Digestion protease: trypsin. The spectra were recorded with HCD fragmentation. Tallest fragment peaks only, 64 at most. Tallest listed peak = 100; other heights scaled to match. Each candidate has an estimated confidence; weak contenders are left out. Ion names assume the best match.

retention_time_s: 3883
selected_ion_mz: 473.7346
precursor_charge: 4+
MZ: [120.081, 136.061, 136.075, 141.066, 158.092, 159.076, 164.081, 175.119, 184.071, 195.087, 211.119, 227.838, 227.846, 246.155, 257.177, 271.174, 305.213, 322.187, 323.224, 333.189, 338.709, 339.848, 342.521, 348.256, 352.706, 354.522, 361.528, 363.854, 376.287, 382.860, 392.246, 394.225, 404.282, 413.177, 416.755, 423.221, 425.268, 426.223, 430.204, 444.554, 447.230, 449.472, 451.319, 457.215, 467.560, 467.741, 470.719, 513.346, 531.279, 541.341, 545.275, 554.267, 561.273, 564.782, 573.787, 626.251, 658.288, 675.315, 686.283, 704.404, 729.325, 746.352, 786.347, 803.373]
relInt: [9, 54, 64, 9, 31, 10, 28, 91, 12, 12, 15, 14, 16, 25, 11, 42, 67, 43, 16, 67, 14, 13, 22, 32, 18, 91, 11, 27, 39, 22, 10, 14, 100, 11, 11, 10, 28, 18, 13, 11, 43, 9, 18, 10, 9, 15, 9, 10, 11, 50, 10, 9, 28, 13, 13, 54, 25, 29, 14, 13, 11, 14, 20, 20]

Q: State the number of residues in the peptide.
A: It contains 14 residues.

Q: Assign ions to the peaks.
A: [(175.119, "y1"), (246.155, "y2"), (333.189, "y3"), (447.230, "y4"), (561.273, "y5"), (675.315, "y6"), (746.352, "y7"), (803.373, "y8"), (470.719, "y9^2+"), (404.282, "b1"), (541.341, "b2"), (271.174, "b2^2+"), (704.404, "b3"), (352.706, "b3^2+"), (426.223, "b4^2+"), (545.275, "b6^2+"), (363.854, "b6^3+"), (573.787, "b7^2+"), (382.860, "b7^3+"), (444.554, "b9^3+"), (158.092, "y1-NH3"), (430.204, "y4-NH3"), (658.288, "y6-NH3"), (729.325, "y7-NH3"), (786.347, "y8-NH3"), (467.741, "b5-H2O^2+"), (564.782, "b7-H2O^2+"), (376.287, "a1"), (513.346, "a2"), (141.066, "internal-SA-H2O"), (159.076, "internal-SA"), (195.087, "internal-HG"), (136.075, "Y immonium"), (305.213, "whole tag")]

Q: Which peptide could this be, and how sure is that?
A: [TMTpro]-VHYM[Oxidation]THGANNNSAR
Chance of being right: 0.99
Also possible: n/a

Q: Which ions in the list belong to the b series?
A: b1, b2, b3, b4, b6, b7 and b9.

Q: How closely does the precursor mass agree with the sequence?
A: The error is +0.7 ppm relative to the theoretical m/z of 473.7343.